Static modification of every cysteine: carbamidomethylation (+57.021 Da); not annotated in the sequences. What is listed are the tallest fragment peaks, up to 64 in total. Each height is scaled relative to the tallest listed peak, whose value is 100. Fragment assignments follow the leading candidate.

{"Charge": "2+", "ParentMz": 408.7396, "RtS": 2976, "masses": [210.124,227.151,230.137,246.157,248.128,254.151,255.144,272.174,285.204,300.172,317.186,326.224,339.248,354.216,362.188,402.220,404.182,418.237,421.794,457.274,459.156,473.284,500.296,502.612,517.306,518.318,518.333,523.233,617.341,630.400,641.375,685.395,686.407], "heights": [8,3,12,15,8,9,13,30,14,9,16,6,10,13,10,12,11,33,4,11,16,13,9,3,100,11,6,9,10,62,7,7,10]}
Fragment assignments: {"246.157": "y2", "418.237": "y4", "517.306": "y5", "630.400": "y6", "300.172": "b2", "500.296": "b4", "272.174": "a2"}
First choice: WLVTAAR, secure, 99%
PTMs: none | Chemical formula: C38H61N11O9 | Monoisotopic mass: 815.4654 Da | Bonds covered: 5 of 6 | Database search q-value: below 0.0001 | Organism: Caulobacter vibrioides | Order not fixed by the main ion series: A6-R7

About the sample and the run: In terms of species, the sample is from Caulobacter vibrioides NA1000. Experimental condition: strain: NA1000; material: whole cells. Digestion was done with trypsin. MS instrument: timsTOF Pro.